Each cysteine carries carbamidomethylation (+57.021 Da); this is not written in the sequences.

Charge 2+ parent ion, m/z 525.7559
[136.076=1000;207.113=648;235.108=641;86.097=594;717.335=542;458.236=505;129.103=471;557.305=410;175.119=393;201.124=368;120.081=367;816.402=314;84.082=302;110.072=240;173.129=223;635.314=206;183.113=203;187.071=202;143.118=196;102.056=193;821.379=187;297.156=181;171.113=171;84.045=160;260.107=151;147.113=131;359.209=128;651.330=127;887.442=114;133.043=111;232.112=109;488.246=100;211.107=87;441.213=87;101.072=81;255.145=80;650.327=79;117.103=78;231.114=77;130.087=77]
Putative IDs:
#1 YAVCVGPER | almost certain, 99%
Mods: only the fixed ones | Calculated mass: 1049.4964 Da | Error: +0.8 ppm | Bond coverage: 6 of 8 | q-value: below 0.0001 | Protein match: Large ribosomal subunit protein eL36 (EmuJ_001035500, A0A068YKE8) | Observed mass: 1049.497 Da
What each peak is:
- 84.045: E-H2O immonium
- 102.056: E immonium
- 133.043: C(cam) immonium
- 136.076: Y immonium
- 143.118: int AV-CO
- 171.113: int AV
- 175.119: y1
- 207.113: a2
- 232.112: int VC-CO
- 235.108: b2
- 260.107: int VC
- 441.213: y4-NH3
- 458.236: y4
- 557.305: y5
- 717.335: y6
- 816.402: y7
- 887.442: y8

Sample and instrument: Derived from Echinococcus multilocularis. Conditions of this sample: material: metacestode vesicle tissue; method: nanoLC C18, Q Exactive, data-dependent label-free. Digestion of the proteins employed trypsin. MS2 fragmentation method: HCD.